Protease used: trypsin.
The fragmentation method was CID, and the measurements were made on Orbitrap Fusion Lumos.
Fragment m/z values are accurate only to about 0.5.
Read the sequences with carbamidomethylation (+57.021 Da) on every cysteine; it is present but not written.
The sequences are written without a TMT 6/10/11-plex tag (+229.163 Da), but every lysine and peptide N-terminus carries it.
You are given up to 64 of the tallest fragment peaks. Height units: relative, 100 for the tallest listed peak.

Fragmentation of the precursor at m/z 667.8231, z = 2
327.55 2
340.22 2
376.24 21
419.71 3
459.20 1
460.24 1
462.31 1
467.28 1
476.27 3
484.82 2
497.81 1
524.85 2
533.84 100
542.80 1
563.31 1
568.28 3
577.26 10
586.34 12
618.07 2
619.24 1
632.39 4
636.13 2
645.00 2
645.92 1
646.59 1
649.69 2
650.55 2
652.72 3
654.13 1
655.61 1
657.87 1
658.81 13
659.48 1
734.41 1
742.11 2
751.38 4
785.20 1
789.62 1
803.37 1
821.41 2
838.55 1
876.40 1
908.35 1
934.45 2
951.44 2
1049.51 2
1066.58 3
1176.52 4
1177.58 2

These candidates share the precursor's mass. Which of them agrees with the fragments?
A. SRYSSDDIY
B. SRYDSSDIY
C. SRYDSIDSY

C, namely SRYDSIDSY. Number of matched b and y ions: 3 for A, 6 for B and 10 for C.

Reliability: very high, 99%
Annotation: 376.24 b4^2+, 419.71 b5^2+, 476.27 b6^2+, 533.84 b7^2+, 577.26 b8^2+, 636.13 b3, 658.81 precursor-H2O^2+, 751.38 b4, 821.41 b5-NH3, 951.44 b6, 1049.51 b7-NH3, 1066.58 b7